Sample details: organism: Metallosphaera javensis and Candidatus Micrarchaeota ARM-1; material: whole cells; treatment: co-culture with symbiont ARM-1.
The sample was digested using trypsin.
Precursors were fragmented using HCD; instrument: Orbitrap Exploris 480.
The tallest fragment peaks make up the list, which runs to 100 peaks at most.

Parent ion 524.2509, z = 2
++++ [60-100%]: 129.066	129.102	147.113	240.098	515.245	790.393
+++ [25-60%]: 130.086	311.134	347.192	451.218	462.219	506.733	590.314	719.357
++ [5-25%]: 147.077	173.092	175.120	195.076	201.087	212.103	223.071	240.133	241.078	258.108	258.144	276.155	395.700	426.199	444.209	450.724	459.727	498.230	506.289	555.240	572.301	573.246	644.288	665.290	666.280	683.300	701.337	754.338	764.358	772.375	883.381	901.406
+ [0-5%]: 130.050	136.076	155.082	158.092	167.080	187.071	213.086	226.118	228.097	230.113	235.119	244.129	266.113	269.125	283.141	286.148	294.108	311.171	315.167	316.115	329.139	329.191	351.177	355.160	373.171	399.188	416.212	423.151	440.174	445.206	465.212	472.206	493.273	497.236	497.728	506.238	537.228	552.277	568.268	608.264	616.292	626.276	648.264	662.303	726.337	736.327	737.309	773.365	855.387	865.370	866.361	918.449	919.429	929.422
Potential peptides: {"EQAEKDAEK": "99%"}
Theoretical neutral mass: 1046.4880 Da
Mass error: -0.7 ppm
Matched intensity: 69%
Backbone bonds with an ion: 8 of 8
Termini: one end was not made by the enzyme
Residues whose order the peaks leave open: none
Marked peaks: 147.113 = y1, 276.155 = y2, 347.192 = y3, 462.219 = y4, 590.314 = y5, 719.357 = y6, 790.393 = y7, 395.700 = y7^2+, 918.449 = y8, 459.727 = y8^2+, 258.108 = b2, 129.102 = y1-H2O, 130.086 = y1-NH3, 258.144 = y2-H2O, 444.209 = y4-H2O, 572.301 = y5-H2O, 351.177 = y6-H2O^2+, 772.375 = y7-H2O, 773.365 = y7-NH3, 450.724 = y8-H2O^2+, 451.218 = y8-NH3^2+, 240.098 = b2-H2O, 311.134 = b3-H2O, 440.174 = b4-H2O, 568.268 = b5-H2O, 683.300 = b6-H2O, 754.338 = b7-H2O, 883.381 = b8-H2O, 230.113 = a2, 515.245 = p-H2O^2+, 173.092 = int AE-CO, 187.071 = int DA, 201.087 = int AE, 244.129 = int KD, 315.167 = int KDA, 316.115 = int DAE, 355.160 = int EKD-H2O, 373.171 = int EKD